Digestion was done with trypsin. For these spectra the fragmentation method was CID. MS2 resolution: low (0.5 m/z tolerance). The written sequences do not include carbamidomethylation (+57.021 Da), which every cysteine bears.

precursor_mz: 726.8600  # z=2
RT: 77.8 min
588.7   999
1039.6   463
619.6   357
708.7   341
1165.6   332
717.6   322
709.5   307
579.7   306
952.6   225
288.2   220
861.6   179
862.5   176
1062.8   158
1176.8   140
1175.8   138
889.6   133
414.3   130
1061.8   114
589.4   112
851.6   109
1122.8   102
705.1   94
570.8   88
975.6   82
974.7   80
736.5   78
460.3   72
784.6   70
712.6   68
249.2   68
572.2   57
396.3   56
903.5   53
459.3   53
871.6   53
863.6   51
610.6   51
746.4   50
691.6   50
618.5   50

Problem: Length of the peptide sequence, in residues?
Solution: Number of residues: 12.

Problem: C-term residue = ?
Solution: Arginine, i.e. R.

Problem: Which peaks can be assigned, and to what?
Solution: {"y(10)++": 588.7, "y(9)": 1039.6, "b(10)": 1165.6, "y(8)": 952.6, "y(2)": 288.2, "y(10)": 1176.8, "b(3)": 414.3, "y(7)": 851.6, "y(6)": 736.5, "a(2)": 249.2, "b(3)-H2O": 396.3, "b(8)": 903.5}

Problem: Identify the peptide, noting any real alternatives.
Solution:
- YIHSTDSVFDIR | 0.99

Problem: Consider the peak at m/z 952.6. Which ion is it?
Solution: m/z 952.6 is identified as y(8), representing the last 8 residues (TDSVFDIR), charge 1+.